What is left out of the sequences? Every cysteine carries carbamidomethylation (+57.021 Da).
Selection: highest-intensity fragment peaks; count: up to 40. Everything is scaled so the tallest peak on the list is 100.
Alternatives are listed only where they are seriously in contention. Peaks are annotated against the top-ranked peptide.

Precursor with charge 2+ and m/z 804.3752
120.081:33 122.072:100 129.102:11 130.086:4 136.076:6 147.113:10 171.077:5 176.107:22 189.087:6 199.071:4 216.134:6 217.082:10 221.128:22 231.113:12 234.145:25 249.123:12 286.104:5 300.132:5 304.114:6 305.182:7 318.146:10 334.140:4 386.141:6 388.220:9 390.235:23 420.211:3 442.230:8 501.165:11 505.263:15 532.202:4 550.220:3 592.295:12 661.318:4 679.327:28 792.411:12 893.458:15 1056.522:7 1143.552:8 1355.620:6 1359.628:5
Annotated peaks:
| m/z | ion |
|---|---|
| 120.08 | immonium F |
| 679.33 | y7 |
| 234.15 | y2 |
| 390.24 | y4 |
| 221.13 | a2 |
| 893.46 | y9 |
| 505.26 | y5 |
| 592.30 | y6 |
| 231.11 | b2-H2O |
| 249.12 | b2 |
| 792.41 | y8 |
| 129.10 | y1-H2O |
| 217.08 | int(SE) |
| 147.11 | y1 |
| 318.15 | b3-H2O |
| 1143.55 | y11 |
| 1056.52 | y10 |
| 304.11 | int(SES) |
| 189.09 | int(TS) |
| 216.13 | y2-H2O |
| 136.08 | immonium Y |
| 1359.63 | y13 |
| 286.10 | int(SES-H2O) |
| 171.08 | int(TS-H2O) |
| 130.09 | y1-NH3 |
| 199.07 | int(SE-H2O) |
| 661.32 | y7-H2O |
Potential peptides:
* FTSESYTISSN(deam)GVSK - near certain
Molecular formula: C69H106N16O28
Intensity explained: 63%
Bond coverage: 11 of 14
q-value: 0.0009
Observed mass: 1606.736 Da
Residues whose order the peaks leave open: F1-T2, S3-E4, G12-V13

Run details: The study's record names Spodoptera frugiperda and Trichoplusia ni. Proteolysis: trypsin. Fragment m/z values are singly charged equivalents where a charge could be assigned, and as recorded otherwise.